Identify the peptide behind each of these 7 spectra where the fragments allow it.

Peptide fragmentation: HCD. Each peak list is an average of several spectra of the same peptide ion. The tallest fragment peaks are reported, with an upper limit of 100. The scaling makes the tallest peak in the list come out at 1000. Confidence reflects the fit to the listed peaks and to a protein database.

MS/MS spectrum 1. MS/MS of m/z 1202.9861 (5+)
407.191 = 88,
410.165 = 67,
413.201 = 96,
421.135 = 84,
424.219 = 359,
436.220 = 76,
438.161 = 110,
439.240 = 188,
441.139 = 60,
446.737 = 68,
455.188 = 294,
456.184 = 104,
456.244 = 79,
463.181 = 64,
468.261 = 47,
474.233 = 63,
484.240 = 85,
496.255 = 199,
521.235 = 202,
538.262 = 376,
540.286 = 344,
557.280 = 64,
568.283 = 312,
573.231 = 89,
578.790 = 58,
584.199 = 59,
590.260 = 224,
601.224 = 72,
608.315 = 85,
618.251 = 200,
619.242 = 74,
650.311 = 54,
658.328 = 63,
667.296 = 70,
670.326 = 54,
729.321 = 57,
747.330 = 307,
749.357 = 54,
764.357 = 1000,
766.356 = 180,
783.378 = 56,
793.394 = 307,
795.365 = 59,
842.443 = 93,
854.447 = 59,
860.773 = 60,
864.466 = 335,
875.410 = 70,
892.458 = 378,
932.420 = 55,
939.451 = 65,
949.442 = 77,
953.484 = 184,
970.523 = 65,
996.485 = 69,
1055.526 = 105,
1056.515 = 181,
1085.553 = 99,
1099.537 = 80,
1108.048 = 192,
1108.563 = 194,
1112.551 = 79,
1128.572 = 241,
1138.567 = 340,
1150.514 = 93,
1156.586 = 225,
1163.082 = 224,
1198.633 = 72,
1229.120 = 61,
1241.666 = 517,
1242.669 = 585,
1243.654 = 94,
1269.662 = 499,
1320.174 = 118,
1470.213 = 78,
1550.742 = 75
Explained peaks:
407.19 y(3)-17
413.20 int(PSDI)
424.22 y(3)
439.24 b(4)
446.74 b(8)^2+
455.19 int(PENN)
456.18 int(PENN) iso1
463.18 int(YPSD)
474.23 int(TC[Carbamidomethyl]LV)
484.24 int(PSDIA)
496.26 int(KGFY)
521.24 y(4)-17
538.26 y(4)
540.29 a(5)
568.28 b(5)
578.79 b(10)^2+
608.32 int(PREPQ)
618.25 int(PENNY)
667.30 y(5)
747.33 y(6)-17
764.36 y(6)
793.39 b(7)
864.47 a(8)
892.46 b(8)
932.42 y(8)-17
939.45 y(16)^2+
949.44 y(8)
1055.53 b(9)
1128.57 a(10)
1138.57 b(10)-18
1150.51 y(10)
1156.59 b(10)
1163.08 b(20)^2+
1241.67 a(11)
1242.67 a(11) iso1
1243.65 a(11) iso2
1269.66 b(11)
Suggested sequence: GQPREPQVYTLPPSREEMTKNQVSLTC[Carbamidomethyl]LVKGFYPSDIAVEWESNGQPENNYK (fairly high, 90%)

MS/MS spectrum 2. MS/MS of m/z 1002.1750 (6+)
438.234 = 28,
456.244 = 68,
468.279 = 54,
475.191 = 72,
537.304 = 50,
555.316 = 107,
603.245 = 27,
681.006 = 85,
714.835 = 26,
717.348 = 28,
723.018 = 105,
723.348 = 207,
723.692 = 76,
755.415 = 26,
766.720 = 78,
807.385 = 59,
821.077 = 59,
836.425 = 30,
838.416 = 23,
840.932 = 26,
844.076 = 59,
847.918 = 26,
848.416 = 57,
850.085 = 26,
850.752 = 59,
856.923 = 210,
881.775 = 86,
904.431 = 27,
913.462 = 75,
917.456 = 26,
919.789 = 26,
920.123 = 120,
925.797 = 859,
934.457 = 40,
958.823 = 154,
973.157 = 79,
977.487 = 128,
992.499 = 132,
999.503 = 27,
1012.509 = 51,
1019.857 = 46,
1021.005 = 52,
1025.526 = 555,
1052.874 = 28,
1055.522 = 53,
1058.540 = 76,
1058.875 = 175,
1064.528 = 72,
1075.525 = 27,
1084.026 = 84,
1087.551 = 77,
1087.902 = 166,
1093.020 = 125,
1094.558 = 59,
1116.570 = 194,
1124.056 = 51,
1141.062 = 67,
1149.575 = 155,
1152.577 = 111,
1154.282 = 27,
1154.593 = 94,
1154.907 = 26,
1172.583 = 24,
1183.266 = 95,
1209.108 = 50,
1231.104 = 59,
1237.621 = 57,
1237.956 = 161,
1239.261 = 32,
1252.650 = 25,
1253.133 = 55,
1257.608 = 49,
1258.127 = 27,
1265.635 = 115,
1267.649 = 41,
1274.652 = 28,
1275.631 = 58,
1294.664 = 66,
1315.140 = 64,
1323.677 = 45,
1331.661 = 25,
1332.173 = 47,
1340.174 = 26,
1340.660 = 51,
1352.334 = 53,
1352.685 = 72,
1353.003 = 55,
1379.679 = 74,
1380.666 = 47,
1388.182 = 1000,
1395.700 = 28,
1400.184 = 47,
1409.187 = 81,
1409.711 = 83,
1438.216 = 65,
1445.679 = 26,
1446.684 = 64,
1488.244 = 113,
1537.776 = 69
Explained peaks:
456.24 y(12)^3+
475.19 b(4)
603.25 b(6)
714.84 b(14)-17^2+
723.35 b(14)^2+
807.39 b(16)^2+
847.92 b(17)-18^2+
848.42 b(17)-17^2+
856.92 b(17)^2+
904.43 b(9)
913.46 b(18)^2+
925.80 y(25)^3+
958.82 y(26)^3+
977.49 b(19)^2+
992.50 y(27)^3+
1012.51 b(20)-17^2+
1021.01 b(20)^2+
1025.53 y(28)^3+
1055.52 b(21)-18^2+
1058.54 y(29)^3+
1058.88 y(29)^3+ iso1
1064.53 b(21)^2+
1084.03 b(22)-18^2+
1087.55 y(30)^3+
1087.90 y(30)^3+ iso1
1093.02 b(22)^2+
1116.57 y(31)^3+
1124.06 y(19)^2+
1141.06 b(23)-17^2+
1149.58 b(23)^2+
1152.58 y(20)^2+
1154.28 y(32)^3+
1183.27 y(33)^3+
1209.11 y(21)^2+
1231.10 b(24)^2+
1237.62 y(34)^3+
1237.96 y(34)^3+ iso1
1252.65 y(22)^2+
1253.13 y(22)^2+ iso1
1265.64 b(25)-18^2+
1267.65 y(11)
1352.33 y(38)^3+
1352.69 y(38)^3+ iso1
1353.00 y(38)^3+ iso2
1379.68 y(25)-17^2+
1388.18 y(25)^2+
1409.19 b(28)-18^2+
1409.71 b(28)-17^2+
1445.68 b(14)
1488.24 y(27)^2+
1537.78 y(28)^2+
Suggested sequence: SWNSGALTSGVHTFPAVLQSSGLYSLSSVVTVPSSSLGTQTYIC[Carbamidomethyl]NVNHKPSNTKVDK (fairly high, 90%)

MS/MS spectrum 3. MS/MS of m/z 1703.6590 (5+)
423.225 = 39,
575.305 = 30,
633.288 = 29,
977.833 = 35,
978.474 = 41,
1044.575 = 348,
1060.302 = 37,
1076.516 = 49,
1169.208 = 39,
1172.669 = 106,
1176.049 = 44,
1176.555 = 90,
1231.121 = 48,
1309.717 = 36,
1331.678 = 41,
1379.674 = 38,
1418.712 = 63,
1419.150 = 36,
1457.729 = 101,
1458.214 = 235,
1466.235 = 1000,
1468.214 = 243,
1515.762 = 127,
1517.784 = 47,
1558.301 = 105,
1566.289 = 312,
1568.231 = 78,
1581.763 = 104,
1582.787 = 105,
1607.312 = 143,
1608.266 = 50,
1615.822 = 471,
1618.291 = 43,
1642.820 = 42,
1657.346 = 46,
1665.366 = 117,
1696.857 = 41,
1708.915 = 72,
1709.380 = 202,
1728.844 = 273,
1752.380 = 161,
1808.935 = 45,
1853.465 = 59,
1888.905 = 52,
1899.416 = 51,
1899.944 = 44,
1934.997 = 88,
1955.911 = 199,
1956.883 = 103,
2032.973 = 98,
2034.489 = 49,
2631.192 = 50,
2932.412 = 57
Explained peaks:
423.23 int(PEPV)
633.29 b(8)
977.83 y(26)^3+
1044.58 y(9)
1076.52 b(12)
1172.67 y(10)
1176.05 b(23)^2+
1176.56 b(23)^2+ iso1
1309.72 y(11)
1418.71 b(15)
1457.73 y(26)-17^2+
1458.21 y(26)-17^2+ iso1
1466.24 y(26)^2+
1468.21 b(29)-18^2+
1515.76 y(27)^2+
1517.78 y(42)^3+
1566.29 y(28)^2+
1581.76 b(16)
1582.79 b(16) iso1
1607.31 y(29)-17^2+
1615.82 y(29)^2+
1665.37 y(30)^2+
1696.86 b(34)-18^2+
1708.92 y(31)^2+
1728.84 b(17)
1752.38 y(32)^2+
1808.94 y(33)^2+
Suggested sequence: STSGGTAALGC[Carbamidomethyl]LVKDYFPEPVTVSWNSGALTSGVHTFPAVLQSSGLYSLSSVVTVPSSSLGTQTYIC[Carbamidomethyl]NVNHKPSNTKVDKR (low, 60%)

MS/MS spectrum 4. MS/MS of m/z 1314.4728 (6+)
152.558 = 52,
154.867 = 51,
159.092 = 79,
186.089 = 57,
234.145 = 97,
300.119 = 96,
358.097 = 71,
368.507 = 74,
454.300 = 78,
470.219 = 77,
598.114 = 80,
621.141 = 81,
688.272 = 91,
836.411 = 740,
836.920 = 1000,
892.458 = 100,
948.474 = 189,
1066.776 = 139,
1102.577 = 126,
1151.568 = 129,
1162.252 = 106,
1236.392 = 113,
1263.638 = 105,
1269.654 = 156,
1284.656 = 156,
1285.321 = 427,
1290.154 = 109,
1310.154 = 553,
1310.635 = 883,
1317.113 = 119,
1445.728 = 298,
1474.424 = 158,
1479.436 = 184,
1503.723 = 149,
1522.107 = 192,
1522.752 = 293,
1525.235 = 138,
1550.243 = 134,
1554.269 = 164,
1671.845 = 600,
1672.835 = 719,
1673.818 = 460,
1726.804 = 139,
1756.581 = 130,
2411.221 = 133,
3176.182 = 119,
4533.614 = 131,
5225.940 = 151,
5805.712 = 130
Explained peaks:
159.09 immonium W
186.09 b(2)
234.15 y(2)
300.12 int(PSD)
836.41 y(15)^2+
836.92 y(15)^2+ iso1
892.46 b(8)
948.47 y(8)
1269.65 b(11)
1310.15 y(23)^2+
1310.64 y(23)^2+ iso1
1445.73 b(13)-18
1671.85 y(15)
1672.84 y(15) iso1
1673.82 y(15) iso2
Suggested sequence: GQPREPQVYTLPPSREEM[Oxidation]TKNQVSLTC[Carbamidomethyl]LVKGFYPSDIAVEWESNGQPENNYKTTPPVLDSDGSFFLYSK (very low, 35%) / GQPREPQVYTLPPSREEMTKNQVSLTC[Carbamidomethyl]LVKGFYPSDIAVEW[Oxidation]ESNGQPENNYKTTPPVLDSDGSFFLYSK (very low, 10%)
The peaks do not settle the modification site.

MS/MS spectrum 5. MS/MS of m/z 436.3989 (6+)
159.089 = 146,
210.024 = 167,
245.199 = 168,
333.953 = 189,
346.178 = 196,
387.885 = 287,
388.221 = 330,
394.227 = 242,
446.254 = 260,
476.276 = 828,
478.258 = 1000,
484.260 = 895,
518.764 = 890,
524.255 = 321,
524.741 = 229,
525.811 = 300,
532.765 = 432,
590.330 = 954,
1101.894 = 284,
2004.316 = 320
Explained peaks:
159.09 immonium W
476.28 y(8)^2+
484.26 y(13)^3+
524.26 b(8)-17^2+
525.81 y(9)^2+
532.77 b(8)^2+
590.33 y(10)^2+
Suggested sequence: PEVKFNWYVDGVEVHNAKTKPR (low, 60%)

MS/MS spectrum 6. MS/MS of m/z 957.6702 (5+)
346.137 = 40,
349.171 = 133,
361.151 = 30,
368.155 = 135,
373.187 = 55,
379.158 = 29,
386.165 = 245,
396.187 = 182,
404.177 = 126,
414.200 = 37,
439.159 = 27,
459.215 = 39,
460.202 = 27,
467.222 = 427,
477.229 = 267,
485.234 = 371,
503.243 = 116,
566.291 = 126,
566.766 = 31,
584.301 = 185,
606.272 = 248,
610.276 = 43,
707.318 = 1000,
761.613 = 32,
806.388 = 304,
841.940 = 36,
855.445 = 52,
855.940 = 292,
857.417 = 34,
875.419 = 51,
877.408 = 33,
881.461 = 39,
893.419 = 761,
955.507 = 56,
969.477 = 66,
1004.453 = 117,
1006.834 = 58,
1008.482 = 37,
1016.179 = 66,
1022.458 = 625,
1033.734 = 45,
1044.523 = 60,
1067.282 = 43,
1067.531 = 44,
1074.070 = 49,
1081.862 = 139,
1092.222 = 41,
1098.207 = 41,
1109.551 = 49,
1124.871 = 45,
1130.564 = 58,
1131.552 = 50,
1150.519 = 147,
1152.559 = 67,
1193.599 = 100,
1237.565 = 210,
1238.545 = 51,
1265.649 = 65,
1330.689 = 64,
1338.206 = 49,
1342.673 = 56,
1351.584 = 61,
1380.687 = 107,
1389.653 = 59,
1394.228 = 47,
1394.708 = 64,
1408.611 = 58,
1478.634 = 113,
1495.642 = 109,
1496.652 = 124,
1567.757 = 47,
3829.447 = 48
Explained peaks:
346.14 int(SGNS)
349.17 y(3)
373.19 int(VC[Carbamidomethyl]L)
386.17 b(5)-18
404.18 b(5)
414.20 int(DNAL)
459.22 y(4)-18
460.20 y(4)-17
477.23 y(4)
485.23 b(6)-18
503.24 b(6)
584.30 b(7)-18
606.27 y(5)
610.28 y(11)-18^2+
707.32 y(6)
806.39 y(7)
857.42 b(9)-18
875.42 b(9)
893.42 y(8)
1004.45 y(9)-18
1022.46 y(9)
1150.52 y(10)
1237.57 y(11)
1351.58 y(12)
1408.61 y(13)
1478.63 y(14)-17
1495.64 y(14)
1496.65 y(14) iso1
Suggested sequence: SGTASVVC[Carbamidomethyl]LLNNFYPREAKVQWKVDNALQSGNSQESVTEQDSK (fairly high, 90%)

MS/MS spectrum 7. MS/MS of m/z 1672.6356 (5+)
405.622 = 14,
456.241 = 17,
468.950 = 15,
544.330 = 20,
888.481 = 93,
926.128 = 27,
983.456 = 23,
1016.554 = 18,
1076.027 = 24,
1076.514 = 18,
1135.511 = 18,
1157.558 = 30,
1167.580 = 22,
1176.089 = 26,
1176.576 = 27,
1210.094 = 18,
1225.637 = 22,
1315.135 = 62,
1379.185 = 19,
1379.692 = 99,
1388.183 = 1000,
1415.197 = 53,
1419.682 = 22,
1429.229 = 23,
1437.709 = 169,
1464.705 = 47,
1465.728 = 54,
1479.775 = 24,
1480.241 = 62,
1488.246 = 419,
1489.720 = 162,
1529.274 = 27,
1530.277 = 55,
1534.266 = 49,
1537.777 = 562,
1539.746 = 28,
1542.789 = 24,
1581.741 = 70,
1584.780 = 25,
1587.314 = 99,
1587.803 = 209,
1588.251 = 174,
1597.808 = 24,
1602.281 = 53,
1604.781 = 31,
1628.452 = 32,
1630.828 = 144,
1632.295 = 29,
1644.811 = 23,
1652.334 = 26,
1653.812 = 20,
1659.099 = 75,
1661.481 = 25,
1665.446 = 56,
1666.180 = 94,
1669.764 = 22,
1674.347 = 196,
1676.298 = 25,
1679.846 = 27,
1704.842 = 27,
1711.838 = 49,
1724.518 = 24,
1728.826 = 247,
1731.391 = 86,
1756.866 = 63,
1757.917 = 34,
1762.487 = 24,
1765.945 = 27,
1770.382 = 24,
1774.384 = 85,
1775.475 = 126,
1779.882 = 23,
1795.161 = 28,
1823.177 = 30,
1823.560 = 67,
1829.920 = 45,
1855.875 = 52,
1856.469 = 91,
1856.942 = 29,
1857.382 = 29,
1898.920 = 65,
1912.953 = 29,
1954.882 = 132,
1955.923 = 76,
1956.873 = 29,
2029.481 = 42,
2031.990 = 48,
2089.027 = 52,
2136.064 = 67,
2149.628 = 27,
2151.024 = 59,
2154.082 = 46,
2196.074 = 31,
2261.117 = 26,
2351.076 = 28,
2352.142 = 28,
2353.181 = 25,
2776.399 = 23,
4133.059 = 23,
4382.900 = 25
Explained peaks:
456.24 y(12)^3+
888.48 y(8)
1016.55 y(9)
1076.03 b(21)^2+
1076.51 b(12)
1157.56 b(13)-18
1167.58 b(23)-17^2+
1176.09 b(23)^2+
1176.58 b(23)^2+ iso1
1379.19 y(25)-18^2+
1379.69 y(25)-17^2+
1388.18 y(25)^2+
1429.23 y(26)-17^2+
1437.71 y(26)^2+
1464.71 b(43)^3+
1465.73 y(41)^3+
1479.78 y(27)-17^2+
1488.25 y(27)^2+
1529.27 y(28)-17^2+
1534.27 b(30)^2+
1537.78 y(28)^2+
1581.74 b(16)
1584.78 b(31)^2+
1587.31 y(29)^2+
1587.80 y(29)^2+ iso1
1604.78 b(47)^3+
1630.83 y(30)^2+
1674.35 y(31)^2+
1711.84 b(17)-17
1728.83 b(17)
1762.49 b(52)^3+
1765.95 y(33)-17^2+
1774.38 y(33)^2+
1855.88 y(34)^2+
1898.92 b(37)^2+
1954.88 b(19)
2089.03 b(41)^2+
2151.02 b(21)
2351.08 b(23)
Suggested sequence: STSGGTAALGC[Carbamidomethyl]LVKDYFPEPVTVSWN[Deamidated]SGALTSGVHTFPAVLQSSGLYSLSSVVTVPSSSLGTQTYIC[Carbamidomethyl]NVNHKPSNTKVDK (medium, 65%) / STSGGTAALGC[Carbamidomethyl]LVKDYFPEPVTVSWNSGALTSGVHTFPAVLQ[Deamidated]SSGLYSLSSVVTVPSSSLGTQTYIC[Carbamidomethyl]NVNHKPSNTKVDK (very low, 25%)
The peaks do not settle the modification site.